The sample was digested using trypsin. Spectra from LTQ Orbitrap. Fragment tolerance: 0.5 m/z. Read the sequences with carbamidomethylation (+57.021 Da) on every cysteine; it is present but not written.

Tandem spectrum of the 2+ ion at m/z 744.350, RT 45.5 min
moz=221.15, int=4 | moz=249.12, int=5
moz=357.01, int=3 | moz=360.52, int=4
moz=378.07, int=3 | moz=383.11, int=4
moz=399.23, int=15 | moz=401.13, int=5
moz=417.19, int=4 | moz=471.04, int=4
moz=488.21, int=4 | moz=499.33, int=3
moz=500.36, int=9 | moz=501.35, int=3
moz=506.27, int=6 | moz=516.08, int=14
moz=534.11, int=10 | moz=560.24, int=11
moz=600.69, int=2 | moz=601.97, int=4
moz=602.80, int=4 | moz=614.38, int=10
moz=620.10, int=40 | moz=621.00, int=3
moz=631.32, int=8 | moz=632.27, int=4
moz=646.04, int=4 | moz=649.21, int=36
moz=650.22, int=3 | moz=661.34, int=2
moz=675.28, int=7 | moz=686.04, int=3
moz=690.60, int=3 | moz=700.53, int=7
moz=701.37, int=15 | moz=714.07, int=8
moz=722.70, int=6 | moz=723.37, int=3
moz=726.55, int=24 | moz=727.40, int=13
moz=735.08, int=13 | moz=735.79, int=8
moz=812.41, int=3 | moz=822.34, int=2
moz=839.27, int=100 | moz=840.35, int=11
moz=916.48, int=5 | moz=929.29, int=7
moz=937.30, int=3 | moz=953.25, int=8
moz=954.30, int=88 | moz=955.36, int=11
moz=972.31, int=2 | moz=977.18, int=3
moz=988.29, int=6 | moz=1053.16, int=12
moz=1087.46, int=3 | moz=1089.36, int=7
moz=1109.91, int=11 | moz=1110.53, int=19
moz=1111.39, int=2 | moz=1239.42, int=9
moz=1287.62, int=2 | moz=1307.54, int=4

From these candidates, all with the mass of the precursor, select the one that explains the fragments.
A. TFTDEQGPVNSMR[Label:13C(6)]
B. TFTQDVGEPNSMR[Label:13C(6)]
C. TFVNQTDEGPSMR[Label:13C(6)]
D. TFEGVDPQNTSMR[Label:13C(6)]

Choice D, TFEGVDPQNTSMR[Label:13C(6)]. Matched b and y ions per candidate: 7 for A, 6 for B, 6 for C and 16 for D.

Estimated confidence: almost certain, 99%
Assignments: 221.15 is a2, 249.12 is b2, 378.07 is b3, 399.23 is y3, 417.19 is b4-H2O, 500.36 is y4, 501.35 is y4 13C, 506.27 is a5, 516.08 is b5-H2O, 534.11 is b5, 614.38 is y5, 620.10 is y11++, 631.32 is b6-H2O, 632.27 is b6-H2O 13C, 649.21 is b6, 650.22 is b6 13C, 735.08 is prec-H2O++, 822.34 is y7-NH3, 839.27 is y7, 840.35 is y7 13C, 937.30 is y8-NH3, 954.30 is y8, 955.36 is y8 13C, 988.29 is b9, 1053.16 is y9, 1089.36 is b10, 1110.53 is y10, 1111.39 is y10 13C, 1239.42 is y11, 1307.54 is b12